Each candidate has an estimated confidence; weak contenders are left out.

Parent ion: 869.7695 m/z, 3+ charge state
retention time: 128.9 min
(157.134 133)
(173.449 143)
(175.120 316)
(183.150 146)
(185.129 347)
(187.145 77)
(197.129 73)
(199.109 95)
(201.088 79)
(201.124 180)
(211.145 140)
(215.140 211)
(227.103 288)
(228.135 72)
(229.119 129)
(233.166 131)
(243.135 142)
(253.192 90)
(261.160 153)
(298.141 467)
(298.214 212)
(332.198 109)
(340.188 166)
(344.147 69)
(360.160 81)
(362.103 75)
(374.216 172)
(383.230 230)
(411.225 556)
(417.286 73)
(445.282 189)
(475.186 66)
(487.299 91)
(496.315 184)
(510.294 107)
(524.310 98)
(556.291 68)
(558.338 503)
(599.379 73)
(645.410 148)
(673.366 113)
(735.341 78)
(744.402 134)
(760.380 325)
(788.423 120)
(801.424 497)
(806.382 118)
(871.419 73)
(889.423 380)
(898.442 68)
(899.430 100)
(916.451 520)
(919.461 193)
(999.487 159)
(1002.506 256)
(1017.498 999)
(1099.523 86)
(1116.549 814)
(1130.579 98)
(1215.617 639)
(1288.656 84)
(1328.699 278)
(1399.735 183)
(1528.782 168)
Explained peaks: a2 157.13; y1 175.12; b2 185.13; b3 298.21; internal AIF 332.20; internal IDD 344.15; internal DMI 360.16; internal DDM 362.10; y3 374.22; a4 417.29; b4 445.28; internal IDDM 475.19; y4 487.30; y5 558.34; y6 673.37; y7 744.40; b7 788.42; y8 801.42; y9-H2O 898.44; y9-NH3 899.43; y9 916.45; b8 919.46; y10-H2O 999.49; y10 1017.50; y11 1130.58; y13 1288.66
Call: IAIFIDDMIDTAGTITN(deam)GADAIAQR
Reliability: 0.99
Formula: C112H183N29O40S
Calculated monoisotopic mass: 2606.2898 Da
Intensity explained: 42%
Species: Fusobacterium nucleatum
Neutral mass: 2606.287 Da

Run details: Organism: Fusobacterium nucleatum subsp. nucleatum ATCC 23726. Sample conditions: strain: ATCC 23726; material: cells; genome: NZ_CP028109.1. Enzyme: trypsin. Spectra were acquired by HCD fragmentation; the instrument was Orbitrap Fusion.